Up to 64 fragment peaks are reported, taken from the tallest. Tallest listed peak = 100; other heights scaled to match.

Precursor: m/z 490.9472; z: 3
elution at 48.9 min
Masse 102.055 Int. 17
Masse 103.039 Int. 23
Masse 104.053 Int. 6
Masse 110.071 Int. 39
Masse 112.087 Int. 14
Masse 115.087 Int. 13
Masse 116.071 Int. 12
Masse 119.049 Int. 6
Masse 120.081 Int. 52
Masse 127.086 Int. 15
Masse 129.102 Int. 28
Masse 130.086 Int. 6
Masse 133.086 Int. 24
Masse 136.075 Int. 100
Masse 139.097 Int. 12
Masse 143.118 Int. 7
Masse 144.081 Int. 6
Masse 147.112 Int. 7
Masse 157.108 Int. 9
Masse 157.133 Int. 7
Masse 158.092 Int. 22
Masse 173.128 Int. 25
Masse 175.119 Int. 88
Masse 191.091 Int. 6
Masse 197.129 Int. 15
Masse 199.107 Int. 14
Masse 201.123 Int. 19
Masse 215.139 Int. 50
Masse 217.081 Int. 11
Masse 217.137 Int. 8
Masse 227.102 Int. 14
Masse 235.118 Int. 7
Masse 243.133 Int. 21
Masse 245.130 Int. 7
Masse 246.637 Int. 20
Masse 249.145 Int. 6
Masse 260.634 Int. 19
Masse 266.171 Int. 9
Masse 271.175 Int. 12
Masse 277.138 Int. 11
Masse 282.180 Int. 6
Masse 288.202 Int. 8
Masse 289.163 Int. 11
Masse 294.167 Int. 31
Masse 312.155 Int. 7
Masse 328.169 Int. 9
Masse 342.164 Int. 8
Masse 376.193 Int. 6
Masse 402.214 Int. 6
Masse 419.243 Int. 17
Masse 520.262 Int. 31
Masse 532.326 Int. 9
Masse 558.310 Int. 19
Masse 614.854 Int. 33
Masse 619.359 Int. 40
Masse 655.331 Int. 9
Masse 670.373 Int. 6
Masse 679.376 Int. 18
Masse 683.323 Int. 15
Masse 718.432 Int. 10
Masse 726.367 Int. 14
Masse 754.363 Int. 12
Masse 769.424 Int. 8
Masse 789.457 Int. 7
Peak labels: y1 175.119, y9^2 558.310, y10^2 614.854, y11^2 679.376, b2 243.133, y1-H2O 157.108, y1-NH3 158.092, y6-NH3 769.424, y11-H2O^2 670.373, a2 215.139, E immonium 102.055, R-NH3 immonium 112.087
Possible sequences: {"IEISELNRVIQ(+0.98)R": "60%", "IEISELN(+0.98)RVIQR": "10%"}
Observed mass: 1469.820 Da

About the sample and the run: Taxon: Vicugna pacos. Sample conditions: material: follicular fluid; time: preovulatory (7-9 mm follicles). Proteins were subjected to digestion with trypsin. The peptide ions were fragmented by HCD; the mass spectrometer was Q Exactive.